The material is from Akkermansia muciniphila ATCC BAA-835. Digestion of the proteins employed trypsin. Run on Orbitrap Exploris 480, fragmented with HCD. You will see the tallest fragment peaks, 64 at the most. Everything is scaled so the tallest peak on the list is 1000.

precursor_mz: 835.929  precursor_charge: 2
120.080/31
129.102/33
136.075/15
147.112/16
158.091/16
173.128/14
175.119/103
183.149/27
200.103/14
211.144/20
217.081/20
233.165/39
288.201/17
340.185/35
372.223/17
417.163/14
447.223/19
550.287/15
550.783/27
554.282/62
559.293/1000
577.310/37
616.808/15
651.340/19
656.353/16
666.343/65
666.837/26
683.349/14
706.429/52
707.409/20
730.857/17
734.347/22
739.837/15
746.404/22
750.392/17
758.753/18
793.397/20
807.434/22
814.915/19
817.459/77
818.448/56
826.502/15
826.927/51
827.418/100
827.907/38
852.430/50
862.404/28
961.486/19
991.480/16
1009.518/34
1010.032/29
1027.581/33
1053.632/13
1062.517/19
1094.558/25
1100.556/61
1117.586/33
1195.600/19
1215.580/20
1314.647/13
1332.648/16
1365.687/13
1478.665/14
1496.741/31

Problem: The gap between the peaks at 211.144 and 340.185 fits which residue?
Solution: It works out to 129.041, which fits glutamate (E) (residue mass 129.043).

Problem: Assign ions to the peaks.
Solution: 175.119 = y1 | 577.310 = y5 | 793.397 = y7 | 1117.586 = y10 | 559.293 = y10(2+) | 616.808 = y11(2+) | 666.343 = y12(2+) | 730.857 = y13(2+) | 211.144 = b2 | 340.185 = b3 | 554.282 = b5 | 651.340 = b6 | 1094.558 = b10 | 1365.687 = b13 | 683.349 = b13(2+) | 1496.741 = b14 | 158.091 = y1-17 | 1100.556 = y10-17 | 550.287 = y10-18(2+) | 550.783 = y10-17(2+) | 1215.580 = y11-17 | 1314.647 = y12-17 | 183.149 = a2 | 826.927 = prec-18(2+) | 827.418 = prec-17(2+) | 217.081 = int. SE

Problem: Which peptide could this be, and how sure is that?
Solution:
1. PLEVDPARSESLAMR, almost certain, 99%

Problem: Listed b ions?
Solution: b2, b3, b5, b6, b10, b13 and b14.